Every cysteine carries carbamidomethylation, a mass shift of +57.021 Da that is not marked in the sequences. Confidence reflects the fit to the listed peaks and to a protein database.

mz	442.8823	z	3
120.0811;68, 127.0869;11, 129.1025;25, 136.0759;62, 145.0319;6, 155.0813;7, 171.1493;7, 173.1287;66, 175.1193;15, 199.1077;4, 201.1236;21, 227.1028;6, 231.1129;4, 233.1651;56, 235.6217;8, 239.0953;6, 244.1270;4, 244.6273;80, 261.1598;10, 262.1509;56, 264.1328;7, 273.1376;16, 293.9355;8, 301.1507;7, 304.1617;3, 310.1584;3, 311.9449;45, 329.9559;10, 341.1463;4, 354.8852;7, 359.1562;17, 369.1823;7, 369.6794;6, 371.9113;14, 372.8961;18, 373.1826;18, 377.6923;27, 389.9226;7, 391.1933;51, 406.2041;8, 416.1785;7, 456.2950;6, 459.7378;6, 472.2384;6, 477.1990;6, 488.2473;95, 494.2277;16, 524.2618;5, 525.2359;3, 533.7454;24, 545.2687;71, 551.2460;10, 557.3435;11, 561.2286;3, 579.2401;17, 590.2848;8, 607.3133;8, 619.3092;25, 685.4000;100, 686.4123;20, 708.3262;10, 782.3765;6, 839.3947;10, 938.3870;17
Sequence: FIKDDYGPESR
Confidence in the match: 99%
Intensity explained: 60%
Backbone bonds with an ion: 9 of 10
Protein match: DNA-directed RNA polymerase II subunit RPB1 (POLR2A, P24928)
Taxon: Homo sapiens
Observed mass: 1325.625 Da
Order not fixed by the main ion series: none
Interpreted peaks:
immonium F	120.0811
int GP-CO	127.0869
immonium Y	136.0759
int GP	155.0813
y1	175.1193
int PE-CO	199.1077
int PE	227.1028
a2	233.1651
y4-H2O^2+	235.6217
y4^2+	244.6273
b2	261.1598
y2	262.1509
y5-H2O^2+	264.1328
y5^2+	273.1376
b5-H2O^2+	301.1507
b5^2+	310.1584
int KDD	359.1562
y3-H2O	373.1826
y3	391.1933
int IKDD	472.2384
y4	488.2473
y9-NH3^2+	525.2359
y9^2+	533.7454
y5	545.2687
y10^2+	590.2848
b5	619.3092
y6	708.3262
b6	782.3765
b7	839.3947
y8	938.3870

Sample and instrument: The sample was prepared from Homo sapiens. The experiment used HCD for fragmentation.